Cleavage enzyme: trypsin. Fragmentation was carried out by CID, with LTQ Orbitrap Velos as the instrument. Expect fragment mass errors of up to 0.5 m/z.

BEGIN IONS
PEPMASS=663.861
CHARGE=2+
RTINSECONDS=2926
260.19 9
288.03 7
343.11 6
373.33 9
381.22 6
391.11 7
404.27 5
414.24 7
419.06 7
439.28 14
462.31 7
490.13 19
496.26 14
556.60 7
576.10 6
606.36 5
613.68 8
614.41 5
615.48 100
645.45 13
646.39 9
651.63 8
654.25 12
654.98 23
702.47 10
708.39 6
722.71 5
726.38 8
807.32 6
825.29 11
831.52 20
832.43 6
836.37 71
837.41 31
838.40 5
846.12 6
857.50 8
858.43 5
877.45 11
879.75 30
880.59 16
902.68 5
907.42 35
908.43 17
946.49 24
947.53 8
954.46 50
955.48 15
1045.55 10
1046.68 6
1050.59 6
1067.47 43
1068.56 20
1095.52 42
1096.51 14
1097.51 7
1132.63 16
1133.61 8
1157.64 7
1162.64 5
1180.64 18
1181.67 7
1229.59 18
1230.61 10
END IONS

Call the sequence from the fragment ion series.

Taking the precursor at m/z 663.861 with its charge of 2+, we get a neutral mass of 1325.707 Da.

y ladder, read from the C-terminal end, beginning with water plus a proton (19.018):
y2 260.19: +241.17 = a gap that could be K/Q + L/I
y3 373.33: +113.14 = L/I
y(n) 702.47: +329.14 = a stretch that the mass alone does not identify
y(n) 831.52: +129.05 = E
y(n) 946.49: +114.97 = D
y(n) 1045.55: +99.06 = V
y(n) 1132.63: +87.08 = S
y(n) 1229.59: +96.96 = P
The whole peptide (MH+) lies 97.12 above the last y ion, matching P

b series, N-terminal end first, starting from the mass of a proton (1.007):
b(n) 381.22: +380.21 = a stretch that the mass alone does not identify
b(n) 496.26: +115.04 = D
b(n) 726.38: +230.12 = a gap that could be D + D, or E + T, or M + V
b(n) 825.29: +98.91 = V
b(n) 954.46: +129.17 = E
b(n) 1067.47: +113.01 = L/I
b(n) 1180.64: +113.17 = L/I
Beyond the last b ion, up to the whole peptide (MH+, less water): 128.06 = K/Q

Given the precursor mass, the b ion at 726.38 and the y ion at 702.47 break bonds that are 101.13 apart: T

The peptide assignment is PPSVDETVEILK, for which the calculated mass is 1325.708 Da. Telling L from I or K from Q takes more than these masses.

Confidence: very strong, 99%
Peak assignments:
260.19	y(2)
373.33	y(3)
702.47	y(6)
831.52	y(7)
946.49	y(8)
1045.55	y(9)
1132.63	y(10)
1229.59	y(11)
615.48	y(11)²⁺
381.22	b(4)
496.26	b(5)
726.38	b(7)
825.29	b(8)
954.46	b(9)
1067.47	b(10)
1180.64	b(11)
606.36	y(11)-H2O²⁺
708.39	b(7)-H2O
807.32	b(8)-H2O
1162.64	b(11)-H2O
654.98	p-H2O²⁺
832.43	y(7) iso1
947.53	y(8) iso1
955.48	b(9) iso1
1046.68	y(9) iso1
1068.56	b(10) iso1
1133.61	y(10) iso1
1181.67	b(11) iso1
1230.61	y(11) iso1